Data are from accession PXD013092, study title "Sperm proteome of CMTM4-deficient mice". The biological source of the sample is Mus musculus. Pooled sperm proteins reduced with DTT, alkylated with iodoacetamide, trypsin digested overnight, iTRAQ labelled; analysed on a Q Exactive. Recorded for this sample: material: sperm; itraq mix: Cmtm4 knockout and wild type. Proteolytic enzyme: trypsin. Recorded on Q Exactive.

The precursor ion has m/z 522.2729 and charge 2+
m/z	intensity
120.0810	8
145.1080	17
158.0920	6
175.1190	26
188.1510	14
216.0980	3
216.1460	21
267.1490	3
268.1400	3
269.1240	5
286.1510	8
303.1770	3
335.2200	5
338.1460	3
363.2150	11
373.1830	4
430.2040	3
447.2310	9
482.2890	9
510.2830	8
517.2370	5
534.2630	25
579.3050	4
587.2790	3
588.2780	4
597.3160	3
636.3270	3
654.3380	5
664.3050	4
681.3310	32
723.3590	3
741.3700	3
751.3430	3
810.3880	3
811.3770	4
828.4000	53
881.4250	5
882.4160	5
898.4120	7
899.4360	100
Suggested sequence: (itraq4)-AFFSGSQR (99%)
PTMs: an iTRAQ 4-plex tag on the N-terminus | Molecular formula: C44[13C]3H70N13[15N]O13 | Explained intensity: 68% | From protein: Neutral alpha-glucosidase AB (Ganab, Q8BHN3) | Protein positions: 603-610 | Order not fixed by the main ion series: none
Explained peaks: 120.0810 Imm-F, 145.1080 tag ion, 158.0920 y1-NH3, 175.1190 y1, 188.1510 a1, 216.0980 int(SQ), 216.1460 b1, 286.1510 y2-NH3, 303.1770 y2, 335.2200 a2, 363.2150 b2, 373.1830 y3-NH3, 430.2040 y4-NH3, 447.2310 y4, 482.2890 a3, 510.2830 b3, 517.2370 y5-NH3, 534.2630 y5, 579.3050 b4-H2O, 597.3160 b4, 636.3270 b5-H2O, 654.3380 b5, 664.3050 y6-NH3, 681.3310 y6, 723.3590 b6-H2O, 741.3700 b6, 810.3880 y7-H2O, 811.3770 y7-NH3, 828.4000 y7